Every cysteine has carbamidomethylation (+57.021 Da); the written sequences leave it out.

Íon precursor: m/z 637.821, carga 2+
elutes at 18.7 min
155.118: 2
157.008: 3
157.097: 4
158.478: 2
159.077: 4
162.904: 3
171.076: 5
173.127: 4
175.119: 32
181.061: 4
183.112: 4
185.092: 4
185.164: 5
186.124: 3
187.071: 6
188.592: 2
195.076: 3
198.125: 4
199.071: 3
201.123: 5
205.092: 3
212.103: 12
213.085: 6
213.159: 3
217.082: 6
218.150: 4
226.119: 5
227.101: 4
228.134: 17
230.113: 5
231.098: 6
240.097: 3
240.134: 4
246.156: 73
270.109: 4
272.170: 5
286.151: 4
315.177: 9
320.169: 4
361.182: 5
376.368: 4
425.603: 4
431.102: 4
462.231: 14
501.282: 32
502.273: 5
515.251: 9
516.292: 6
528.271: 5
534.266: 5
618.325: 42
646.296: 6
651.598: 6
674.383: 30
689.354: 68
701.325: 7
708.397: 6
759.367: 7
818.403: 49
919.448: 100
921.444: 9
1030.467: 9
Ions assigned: [(175.119, "y1+ +R"), (246.156, "y2+ +A"), (361.182, "y3+ +D"), (462.231, "y4+ +T"), (618.325, "y6+ +GV"), (689.354, "y7+ +A"), (818.403, "y8+ +E"), (919.448, "y9+ +T"), (228.134, "b3+ +AGV"), (1030.467, "y10-NH3+"), (515.251, "y10-H2O++"), (157.097, "internal GV"), (159.077, "internal DA-CO"), (173.127, "internal VT-CO"), (183.112, "internal VT-H2O"), (187.071, "internal DA"), (199.071, "internal TD-H2O"), (201.123, "internal VT"), (212.103, "internal QT-H2O"), (213.085, "internal TE-H2O"), (217.082, "internal TD"), (230.113, "internal QT"), (231.098, "internal TE")]
Shortlist: {"AGVQTEAGVTDAR": "confident"}
Mods: none
Theoretical neutral mass: 1273.6262 Da
Intensity explained: 68%
Bonds covered: 9 of 12
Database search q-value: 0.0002
Observed mass: 1273.627 Da
Residues the ladder does not order: A1-V3, G8-V9

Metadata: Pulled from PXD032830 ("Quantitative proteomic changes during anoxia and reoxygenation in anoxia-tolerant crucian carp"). Recorded for this sample: organism: Carassius carassius. Protein digestion was performed with trypsin. Measured on Q Exactive.